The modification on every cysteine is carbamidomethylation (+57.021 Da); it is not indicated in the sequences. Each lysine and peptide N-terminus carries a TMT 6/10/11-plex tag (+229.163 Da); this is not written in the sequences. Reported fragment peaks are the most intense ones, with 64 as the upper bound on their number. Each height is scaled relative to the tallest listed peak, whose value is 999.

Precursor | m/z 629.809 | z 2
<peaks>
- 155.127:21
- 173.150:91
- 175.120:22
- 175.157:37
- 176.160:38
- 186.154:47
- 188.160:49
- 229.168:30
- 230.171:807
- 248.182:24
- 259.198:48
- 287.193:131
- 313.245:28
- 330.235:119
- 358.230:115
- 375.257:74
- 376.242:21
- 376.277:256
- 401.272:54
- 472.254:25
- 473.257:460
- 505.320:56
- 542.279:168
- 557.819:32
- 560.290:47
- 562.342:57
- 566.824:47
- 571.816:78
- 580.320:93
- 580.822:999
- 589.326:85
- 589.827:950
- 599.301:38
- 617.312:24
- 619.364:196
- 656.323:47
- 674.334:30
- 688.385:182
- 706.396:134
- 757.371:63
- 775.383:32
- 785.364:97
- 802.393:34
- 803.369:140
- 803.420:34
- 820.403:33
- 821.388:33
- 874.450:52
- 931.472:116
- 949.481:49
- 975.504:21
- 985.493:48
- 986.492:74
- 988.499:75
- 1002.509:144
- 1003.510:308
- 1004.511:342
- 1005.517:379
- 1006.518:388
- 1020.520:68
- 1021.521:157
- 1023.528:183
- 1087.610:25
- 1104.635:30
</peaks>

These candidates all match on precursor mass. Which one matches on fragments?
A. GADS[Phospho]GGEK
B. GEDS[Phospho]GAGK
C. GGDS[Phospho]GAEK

Option A. b and y ion matches: 7 for A, 2 for B and 3 for C.

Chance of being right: 99%
Fragment assignments: 230.17 intact tag; 259.20 a1; 287.19 b1; 330.24 a2; 358.23 b2; 376.28 y1; 473.26 b3; 505.32 y2; 542.28 b4-H3PO4; 562.34 y3; 580.82 precursor-H3PO4²⁺; 599.30 b5-H3PO4; 619.36 y4; 656.32 b6-H3PO4; 688.39 y5-H3PO4; 785.36 b7-H3PO4; 803.42 y6-H3PO4; 874.45 y7-H3PO4